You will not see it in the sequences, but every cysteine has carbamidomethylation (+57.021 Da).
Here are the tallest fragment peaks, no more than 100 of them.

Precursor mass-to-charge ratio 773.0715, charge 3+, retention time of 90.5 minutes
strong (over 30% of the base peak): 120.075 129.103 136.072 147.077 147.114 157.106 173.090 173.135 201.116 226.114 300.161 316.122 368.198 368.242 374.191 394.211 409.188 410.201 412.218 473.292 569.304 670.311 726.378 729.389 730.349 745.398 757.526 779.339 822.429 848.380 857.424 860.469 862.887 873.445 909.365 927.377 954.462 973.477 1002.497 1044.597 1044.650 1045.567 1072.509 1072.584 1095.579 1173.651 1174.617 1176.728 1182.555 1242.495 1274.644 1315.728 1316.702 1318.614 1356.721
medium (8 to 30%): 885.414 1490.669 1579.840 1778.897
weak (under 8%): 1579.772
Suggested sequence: KGPDGLSAFEAAESEAIRDLLK - highly likely
Modified residues: none; Elemental formula: C101H165N27O35; Monoisotopic mass: 2316.1961 Da; Share of listed intensity explained: 19%; Bonds covered: 6 of 21; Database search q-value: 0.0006; Neutral mass: 2316.193 Da
Peak identities:
- 147.114: y1
- 1044.597: y9
- 1173.651: y10
- 1315.728: y12
- 726.378: b8
- 873.445: b9
- 1002.497: b10
- 129.103: y1-H2O

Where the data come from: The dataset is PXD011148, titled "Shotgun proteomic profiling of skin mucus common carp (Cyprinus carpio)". The specimen is from Cyprinus carpio. Conditions of this sample: material: skin mucus; treatment: Ichthyophthirius multifiliis exposure by cohabitation; time: 9 days post-exposure; group: exposed 9 days. Enzyme: trypsin. Analysis was carried out on TripleTOF 5600.